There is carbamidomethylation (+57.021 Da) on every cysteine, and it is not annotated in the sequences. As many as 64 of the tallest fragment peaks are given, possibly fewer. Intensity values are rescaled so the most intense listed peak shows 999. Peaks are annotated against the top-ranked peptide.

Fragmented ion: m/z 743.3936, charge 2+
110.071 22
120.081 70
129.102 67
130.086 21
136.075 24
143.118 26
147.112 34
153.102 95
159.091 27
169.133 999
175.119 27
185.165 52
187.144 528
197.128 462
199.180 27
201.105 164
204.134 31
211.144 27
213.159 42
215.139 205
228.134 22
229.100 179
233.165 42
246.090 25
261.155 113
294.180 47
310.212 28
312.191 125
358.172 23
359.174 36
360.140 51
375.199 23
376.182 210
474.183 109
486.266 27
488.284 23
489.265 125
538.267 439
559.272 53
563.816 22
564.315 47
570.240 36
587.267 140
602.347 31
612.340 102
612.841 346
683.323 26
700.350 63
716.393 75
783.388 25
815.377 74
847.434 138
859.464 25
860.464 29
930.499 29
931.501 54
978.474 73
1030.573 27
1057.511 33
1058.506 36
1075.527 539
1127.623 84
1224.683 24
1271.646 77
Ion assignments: 1075.527 -> y10, 187.144 -> a2, 197.128 -> b2-H2O, 538.267 -> y10++, 376.182 -> y4, 215.139 -> b2, 229.100 -> internal PM, 201.105 -> internal PM-CO, 587.267 -> internal PMMNI, 847.434 -> y8, 489.265 -> y5, 312.191 -> b3, 261.155 -> y3, 474.183 -> internal PMMN, 1271.646 -> y12, 716.393 -> y7, 978.474 -> y9, 129.102 -> y1-H2O, 700.350 -> internal PMMNII, 360.140 -> internal PMM, 294.180 -> b3-H2O, 1058.506 -> y10-NH3, 359.174 -> internal MNI, 147.112 -> y1, 602.347 -> y6, 204.134 -> y2, 310.212 -> internal LPV, 211.144 -> internal LP, 246.090 -> internal MN, 358.172 -> y4-H2O, 228.134 -> internal NI, 130.086 -> y1-NH3
Ranking:
  TLPVPMMNIIN(deam)GGK (almost certain, 98%)
Modified residues: deamidation on N11
Elemental formula: C65H112N16O19S2
Theoretical neutral mass: 1484.7731 Da
Error: -0.3 ppm
Bonds covered: 12 of 13
From protein: Enolase (eno, A3DBQ5)
Species: Acetivibrio thermocellus
Neutral mass: 1484.773 Da
Order not fixed by the main ion series: T1-L2

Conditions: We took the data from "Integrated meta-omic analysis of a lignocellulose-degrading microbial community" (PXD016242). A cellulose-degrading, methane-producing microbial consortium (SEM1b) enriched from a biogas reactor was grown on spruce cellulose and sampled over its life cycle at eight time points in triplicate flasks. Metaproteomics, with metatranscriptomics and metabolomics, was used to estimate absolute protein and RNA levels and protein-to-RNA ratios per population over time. Sample details: organism: SEM1b microbial consortium (Ruminiclostridium thermocellum, Coprothermobacter proteolyticus, Methanothermobacter thermautotrophicus and others); material: cells from culture; medium: spruce cellulose medium; time: 18 h. The proteins were cleaved with trypsin. Spectra were acquired by HCD fragmentation; the instrument was Q Exactive.